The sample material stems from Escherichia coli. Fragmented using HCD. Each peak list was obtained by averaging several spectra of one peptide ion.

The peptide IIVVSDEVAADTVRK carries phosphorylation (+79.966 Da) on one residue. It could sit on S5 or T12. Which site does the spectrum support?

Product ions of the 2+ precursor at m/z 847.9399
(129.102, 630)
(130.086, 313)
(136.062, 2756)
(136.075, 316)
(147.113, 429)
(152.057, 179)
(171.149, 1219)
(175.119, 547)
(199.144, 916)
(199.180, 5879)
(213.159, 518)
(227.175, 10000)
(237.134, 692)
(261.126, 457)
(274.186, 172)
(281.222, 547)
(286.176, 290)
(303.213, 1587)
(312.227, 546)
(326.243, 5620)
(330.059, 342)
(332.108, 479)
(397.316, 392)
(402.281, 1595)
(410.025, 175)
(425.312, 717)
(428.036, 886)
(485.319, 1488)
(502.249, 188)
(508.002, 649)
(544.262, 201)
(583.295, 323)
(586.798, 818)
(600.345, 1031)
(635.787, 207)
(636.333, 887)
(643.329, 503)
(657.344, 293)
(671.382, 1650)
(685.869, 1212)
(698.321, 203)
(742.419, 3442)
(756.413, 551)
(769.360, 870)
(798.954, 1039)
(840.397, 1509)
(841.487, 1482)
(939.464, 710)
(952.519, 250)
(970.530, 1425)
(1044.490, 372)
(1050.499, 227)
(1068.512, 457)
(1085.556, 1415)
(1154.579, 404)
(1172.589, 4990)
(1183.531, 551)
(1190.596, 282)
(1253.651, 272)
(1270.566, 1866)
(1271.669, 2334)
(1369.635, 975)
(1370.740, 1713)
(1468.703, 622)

Compatible with y6 at 769.360, y7 at 840.397 and y8 at 939.464: T12. Not compatible: S5. The modified residue is T12: IIVVSDEVAADT(ph)VRK.

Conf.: 99%
Peak identities:
  147.113 y1
  303.213 y2
  402.281 y3
  583.295 y4
  698.321 y5
  769.360 y6
  840.397 y7
  939.464 y8
  1068.512 y9
  1183.531 y10
  1270.566 y11
  635.787 y11(2+)
  1369.635 y12
  1468.703 y13
  227.175 b2
  326.243 b3
  425.312 b4
  756.413 b7
  129.102 y1-18
  130.086 y1-17
  485.319 y4-98
  600.345 y5-98
  671.382 y6-98
  742.419 y7-98
  841.487 y8-98
  970.530 y9-98
  1050.499 y9-18
  1085.556 y10-98
  1172.589 y11-98
  586.798 y11-98(2+)
  1271.669 y12-98
  636.333 y12-98(2+)
  685.869 y13-98(2+)
  199.180 a2
  397.316 a4
  798.954 precursor-98(2+)
  171.149 internal VV-28
  199.144 internal VV
  213.159 internal IV
  286.176 internal VVS
  312.227 internal IVV
  332.108 internal SDE